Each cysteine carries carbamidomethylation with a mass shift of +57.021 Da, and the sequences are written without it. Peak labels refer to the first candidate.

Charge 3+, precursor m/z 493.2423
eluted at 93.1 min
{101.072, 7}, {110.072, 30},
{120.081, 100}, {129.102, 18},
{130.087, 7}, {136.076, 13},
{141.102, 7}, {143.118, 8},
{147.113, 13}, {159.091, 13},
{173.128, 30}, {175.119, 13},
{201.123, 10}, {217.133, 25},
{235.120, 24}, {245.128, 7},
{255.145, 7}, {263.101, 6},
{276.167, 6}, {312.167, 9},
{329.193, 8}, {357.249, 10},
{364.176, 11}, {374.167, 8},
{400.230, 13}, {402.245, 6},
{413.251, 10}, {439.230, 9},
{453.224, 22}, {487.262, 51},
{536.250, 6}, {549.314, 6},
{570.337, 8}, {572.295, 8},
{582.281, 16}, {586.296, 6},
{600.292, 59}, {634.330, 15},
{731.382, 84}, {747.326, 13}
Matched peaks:
175.119  y1
329.193  y3
400.230  y4
487.262  y5
634.330  y6
731.382  y7
235.120  b2
453.224  b4
600.292  b5
747.326  b6
374.167  b6(2+)
255.145  y2-NH3
312.167  y3-NH3
364.176  b3-H2O
582.281  b5-H2O
572.295  a5
217.133  internal PF-CO
245.128  internal PF
110.072  immonium H
120.081  immonium F
Likeliest peptide: HPFAFM(+15.99)PFSAGPR (confidence 90%)
Elemental formula: C70H96N18O16S
Error: +5.3 ppm
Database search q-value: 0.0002
Source protein: Cytochrome P450 4B1 (Cyp4b1, Q64462)

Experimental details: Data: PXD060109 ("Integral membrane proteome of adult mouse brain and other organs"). Organism of origin: Mus musculus. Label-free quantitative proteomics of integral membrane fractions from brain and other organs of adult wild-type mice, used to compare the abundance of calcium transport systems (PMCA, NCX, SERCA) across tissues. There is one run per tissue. Sample details: genotype: wild type; material: lung; extract: integral membrane fraction (carbonate-extracted); time: adult. Protein digestion was performed with trypsin.